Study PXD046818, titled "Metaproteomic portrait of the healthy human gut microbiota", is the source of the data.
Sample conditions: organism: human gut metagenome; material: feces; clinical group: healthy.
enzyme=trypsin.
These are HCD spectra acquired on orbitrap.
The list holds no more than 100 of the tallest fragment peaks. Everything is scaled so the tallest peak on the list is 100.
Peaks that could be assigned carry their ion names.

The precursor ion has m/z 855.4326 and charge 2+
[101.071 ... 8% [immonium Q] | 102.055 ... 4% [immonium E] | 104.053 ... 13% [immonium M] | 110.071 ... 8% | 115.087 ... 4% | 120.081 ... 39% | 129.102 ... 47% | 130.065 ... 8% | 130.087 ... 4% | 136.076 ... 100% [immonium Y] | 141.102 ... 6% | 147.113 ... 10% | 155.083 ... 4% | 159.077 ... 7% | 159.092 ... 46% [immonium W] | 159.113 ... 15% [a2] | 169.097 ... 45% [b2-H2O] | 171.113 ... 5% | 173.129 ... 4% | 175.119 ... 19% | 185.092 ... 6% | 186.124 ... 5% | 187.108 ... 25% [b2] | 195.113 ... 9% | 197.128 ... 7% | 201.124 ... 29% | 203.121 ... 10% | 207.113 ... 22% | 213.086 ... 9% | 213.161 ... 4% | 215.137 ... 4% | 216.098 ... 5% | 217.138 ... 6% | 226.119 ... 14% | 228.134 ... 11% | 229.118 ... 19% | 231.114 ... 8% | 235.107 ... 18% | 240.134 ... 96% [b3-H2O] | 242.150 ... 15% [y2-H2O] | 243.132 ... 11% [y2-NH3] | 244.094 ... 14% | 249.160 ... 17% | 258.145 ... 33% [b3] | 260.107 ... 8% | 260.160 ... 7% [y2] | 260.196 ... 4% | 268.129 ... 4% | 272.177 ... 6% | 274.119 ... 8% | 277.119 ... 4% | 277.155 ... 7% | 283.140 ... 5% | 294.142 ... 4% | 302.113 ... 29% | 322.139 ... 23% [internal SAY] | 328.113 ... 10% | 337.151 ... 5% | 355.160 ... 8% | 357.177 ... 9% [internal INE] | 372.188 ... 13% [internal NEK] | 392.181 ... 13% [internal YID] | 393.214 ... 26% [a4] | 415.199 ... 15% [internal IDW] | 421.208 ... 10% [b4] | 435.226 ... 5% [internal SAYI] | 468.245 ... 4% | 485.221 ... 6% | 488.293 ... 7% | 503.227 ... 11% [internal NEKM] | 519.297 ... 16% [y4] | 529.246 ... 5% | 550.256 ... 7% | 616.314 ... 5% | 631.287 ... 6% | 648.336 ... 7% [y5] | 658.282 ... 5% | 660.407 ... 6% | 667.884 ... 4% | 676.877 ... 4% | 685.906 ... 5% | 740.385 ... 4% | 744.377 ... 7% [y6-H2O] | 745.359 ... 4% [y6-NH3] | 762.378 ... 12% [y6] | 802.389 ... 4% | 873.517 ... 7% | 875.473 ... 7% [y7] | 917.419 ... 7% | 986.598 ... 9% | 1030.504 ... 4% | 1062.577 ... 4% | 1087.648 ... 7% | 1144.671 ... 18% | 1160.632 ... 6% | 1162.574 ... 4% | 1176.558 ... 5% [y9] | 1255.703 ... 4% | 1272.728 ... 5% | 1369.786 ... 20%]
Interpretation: VSAYIDWINEKMQL (99%)
Modified residues: none | Formula: C78H120N18O23S | Explained intensity: 48% | Backbone bonds with an ion: 9 of 13 | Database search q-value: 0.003 | Observed mass: 1708.851 Da | Residues whose order the peaks leave open: V1-S2, D6-W7, K11-M12, Q13-L14